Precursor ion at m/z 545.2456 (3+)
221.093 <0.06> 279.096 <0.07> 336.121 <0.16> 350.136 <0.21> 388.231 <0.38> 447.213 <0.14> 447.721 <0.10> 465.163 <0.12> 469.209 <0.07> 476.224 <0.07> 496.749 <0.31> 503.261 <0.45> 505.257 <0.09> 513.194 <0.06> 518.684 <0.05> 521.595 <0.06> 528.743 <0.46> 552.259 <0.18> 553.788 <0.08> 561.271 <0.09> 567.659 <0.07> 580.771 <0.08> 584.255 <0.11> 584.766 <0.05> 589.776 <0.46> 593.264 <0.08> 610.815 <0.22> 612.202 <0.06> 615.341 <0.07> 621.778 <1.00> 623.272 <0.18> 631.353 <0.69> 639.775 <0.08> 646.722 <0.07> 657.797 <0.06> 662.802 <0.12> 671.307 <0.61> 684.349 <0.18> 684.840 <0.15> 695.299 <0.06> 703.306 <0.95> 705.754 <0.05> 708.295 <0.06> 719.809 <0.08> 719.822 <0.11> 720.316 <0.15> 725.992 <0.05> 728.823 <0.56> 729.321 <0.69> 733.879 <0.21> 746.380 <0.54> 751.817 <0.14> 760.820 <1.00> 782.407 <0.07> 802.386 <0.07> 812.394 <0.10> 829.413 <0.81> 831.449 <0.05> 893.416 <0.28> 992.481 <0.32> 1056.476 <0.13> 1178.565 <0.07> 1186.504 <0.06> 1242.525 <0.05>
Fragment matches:
388.231: y3
503.261: y4
631.353: y5
746.380: y6
893.416: y7
447.213: y7++
1056.476: y8
528.743: y8++
593.264: y9++
621.778: y10++
703.306: y11++
469.209: y11+++
760.820: y12++
829.413: y7-CH4SO
992.481: y8-CH4SO
584.255: y9-H2O++
589.776: y10-CH4SO++
671.307: y11-CH4SO++
728.823: y12-CH4SO++
751.817: y12-H2O++
221.093: YG internal
279.096: DY internal
336.121: DYG internal
350.136: YGE internal
465.163: DYGE internal
729.321: y12-CH4SO++ iso1
Assignment: IDYGEYM[+15.9949]DKN[+0.9840]NVR, 98%
Monoisotopic mass: 1632.7090 Da
Mass error: +3.7 ppm
Backbone bonds with an ion: 10 of 12
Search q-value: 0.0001
Measured neutral mass: 1632.715 Da
Order taken from the database: N11-R13

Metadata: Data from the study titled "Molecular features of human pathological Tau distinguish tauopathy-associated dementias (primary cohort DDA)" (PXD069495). Sample species: Homo sapiens. Recorded for this sample: material: cerebral cortex; clinical group: chronic traumatic encephalopathy; extract: sarkosyl-insoluble fraction. Protease for the digest: trypsin. MS/MS acquired on timsTOF Pro.